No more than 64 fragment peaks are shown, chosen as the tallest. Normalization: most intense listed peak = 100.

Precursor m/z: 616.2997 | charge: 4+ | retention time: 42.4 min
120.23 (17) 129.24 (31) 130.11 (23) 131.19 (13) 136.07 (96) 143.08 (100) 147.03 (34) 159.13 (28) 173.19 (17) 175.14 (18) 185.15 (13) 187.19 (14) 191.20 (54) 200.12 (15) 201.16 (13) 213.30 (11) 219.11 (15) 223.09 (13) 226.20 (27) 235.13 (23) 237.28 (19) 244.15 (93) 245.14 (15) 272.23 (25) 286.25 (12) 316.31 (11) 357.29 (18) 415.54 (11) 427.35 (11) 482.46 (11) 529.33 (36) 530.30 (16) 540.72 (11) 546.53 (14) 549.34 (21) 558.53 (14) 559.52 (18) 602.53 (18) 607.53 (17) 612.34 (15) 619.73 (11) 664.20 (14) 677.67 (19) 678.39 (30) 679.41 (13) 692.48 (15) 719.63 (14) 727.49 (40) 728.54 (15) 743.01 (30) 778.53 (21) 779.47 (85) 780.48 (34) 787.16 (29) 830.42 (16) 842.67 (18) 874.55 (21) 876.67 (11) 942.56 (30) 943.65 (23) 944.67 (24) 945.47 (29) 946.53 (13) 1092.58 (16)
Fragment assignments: 120.23 = immonium F, 136.07 = immonium Y, 147.03 = y1, 191.20 = a2, 219.11 = b2, 226.20 = y2-H2O, 244.15 = y2, 357.29 = y3, 529.33 = y5, 530.30 = y5+i, 692.48 = y6, 743.01 = b13^2, 778.53 = b14^2, 779.47 = y7, 780.48 = y7+i, 830.42 = b7, 842.67 = b15^2, 874.55 = y16^2, 945.47 = b8, 946.53 = b8+i, 1092.58 = b9
Interpretation: SMNLRLDDFPHTGAQSYGDLPK (prob. 99%)
Mods: none; Molecular formula: C107H164N30O35S; Mass error: +0.0 ppm; Explained intensity: 45%; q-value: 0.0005; Neutral mass: 2461.170 Da; Residues whose order the peaks leave open: S1-M2, N3-L6, P10-G13, G18-D19

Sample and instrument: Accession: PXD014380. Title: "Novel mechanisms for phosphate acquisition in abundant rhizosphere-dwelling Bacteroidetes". The sample was obtained from Flavobacterium sp. 316. Cultures in Minimal A medium (glucose) with 1.4 mM or 50 µM KH2PO4, harvested mid-exponential (~18 h); tryptic peptides, nanoLC reversed phase C18 (PepMap), Orbitrap Fusion, HCD with ion trap MS2, label-free quantification (MaxQuant). Conditions of this sample: strain: DSM2064 (UW101); treatment: phosphate replete; dose: 1.4 mM KH2PO4; medium: Minimal A medium with glucose. Digestion enzyme: trypsin. The mass spectrometer was Orbitrap Fusion ETD. Fragments were measured at unit resolution, so match them within 0.5 m/z.